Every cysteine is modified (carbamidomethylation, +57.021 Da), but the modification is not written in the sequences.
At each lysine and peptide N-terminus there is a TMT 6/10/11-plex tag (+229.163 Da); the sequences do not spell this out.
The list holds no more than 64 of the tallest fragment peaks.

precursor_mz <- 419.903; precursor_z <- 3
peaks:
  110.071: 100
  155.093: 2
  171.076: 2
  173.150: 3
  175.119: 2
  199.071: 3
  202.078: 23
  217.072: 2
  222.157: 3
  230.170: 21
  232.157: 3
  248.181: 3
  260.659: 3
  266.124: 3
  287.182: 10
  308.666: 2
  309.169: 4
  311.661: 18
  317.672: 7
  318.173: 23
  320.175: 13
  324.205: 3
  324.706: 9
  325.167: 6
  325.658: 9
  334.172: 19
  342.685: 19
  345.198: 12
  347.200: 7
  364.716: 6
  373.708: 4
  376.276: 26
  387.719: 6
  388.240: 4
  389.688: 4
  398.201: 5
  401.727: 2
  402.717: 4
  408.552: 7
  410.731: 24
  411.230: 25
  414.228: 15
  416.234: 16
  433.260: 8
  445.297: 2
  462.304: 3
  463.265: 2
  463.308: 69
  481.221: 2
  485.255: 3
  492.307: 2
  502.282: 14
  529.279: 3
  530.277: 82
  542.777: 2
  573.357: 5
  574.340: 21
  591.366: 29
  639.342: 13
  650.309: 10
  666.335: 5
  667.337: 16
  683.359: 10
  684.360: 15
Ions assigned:
- 376.276: y1 +K
- 463.308: y2 +S
- 232.157: y2++
- 591.366: y3 +Q
- 364.716: y4++ +H
- 345.198: b1 +D
- 416.234: b2 +A
- 530.277: b3 +N
- 667.337: b4 +H
- 334.172: b4++
- 398.201: b5++ +Q
- 445.297: y2-H2O
- 573.357: y3-H2O
- 574.340: y3-NH3
- 287.182: y3-H2O++
- 650.309: b4-NH3
- 325.167: b4-H2O++
- 325.658: b4-NH3++
- 389.688: b5-NH3++
- 388.240: a2
- 502.282: a3
- 639.342: a4
- 414.228: parent-NH3+++
- 266.124: int. HQ
- 110.071: imm(H)
- 230.170: cleaved tag
Leading candidate: DANHQSK (0.99)
Elemental formula: C47[13C]8H90N14[15N]2O17
Calculated monoisotopic mass: 1256.6879 Da
Protein match: Pyridoxamine 5'-phosphate oxidase (EU348_03595, A0A411DJ08)
Measured neutral mass: 1256.687 Da
Peptide ends: one end was not made by the enzyme

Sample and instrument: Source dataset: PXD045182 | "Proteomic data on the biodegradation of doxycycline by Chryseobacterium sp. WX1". Organism of origin: Chryseobacterium sp. P567. Conditions of this sample: strain: WX1; material: cells; time: 24 h; medium: doxycycline degradation medium. Protease for the digest: trypsin. Spectra were acquired by HCD fragmentation; the instrument was Orbitrap Exploris 480.